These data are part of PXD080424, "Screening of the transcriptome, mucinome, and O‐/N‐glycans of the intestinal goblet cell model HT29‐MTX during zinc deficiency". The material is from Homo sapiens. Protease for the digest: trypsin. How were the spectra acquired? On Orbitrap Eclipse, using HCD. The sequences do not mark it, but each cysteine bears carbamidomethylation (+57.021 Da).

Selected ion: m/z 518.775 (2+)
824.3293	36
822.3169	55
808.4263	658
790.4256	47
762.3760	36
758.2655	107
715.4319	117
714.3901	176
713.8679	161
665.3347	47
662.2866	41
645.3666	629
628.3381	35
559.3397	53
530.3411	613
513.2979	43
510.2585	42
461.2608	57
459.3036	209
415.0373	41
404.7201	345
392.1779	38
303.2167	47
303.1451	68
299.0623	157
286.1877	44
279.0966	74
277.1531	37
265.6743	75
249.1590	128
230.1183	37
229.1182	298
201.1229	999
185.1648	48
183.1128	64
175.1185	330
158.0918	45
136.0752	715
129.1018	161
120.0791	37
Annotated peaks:
- y1 +R, 175.1185
- y2 +K, 303.2167
- y4 +GV, 459.3036
- y5 +A, 530.3411
- y5^2, 265.6743
- y6 +D, 645.3666
- y7 +Y, 808.4263
- y7^2, 404.7201
- y8^2 +L, 461.2608
- b2 +DL, 229.1182
- b3 +Y, 392.1779
- y1-NH3, 158.0918
- y2-NH3, 286.1877
- y6-NH3, 628.3381
- y7-H2O, 790.4256
- a2, 201.1229
- parent-NH3^2, 510.2585
- int(LY-CO), 249.1590
- int(LY), 277.1531
- int(YD), 279.0966
- immonium Y, 136.0752
Shortlist:
1. DLYDAGVKR: almost certain
Calculated mass: 1035.5349 Da | Matched intensity: 79% | Precursor neutral mass: 1035.535 Da | Order not fixed by the main ion series: G6-V7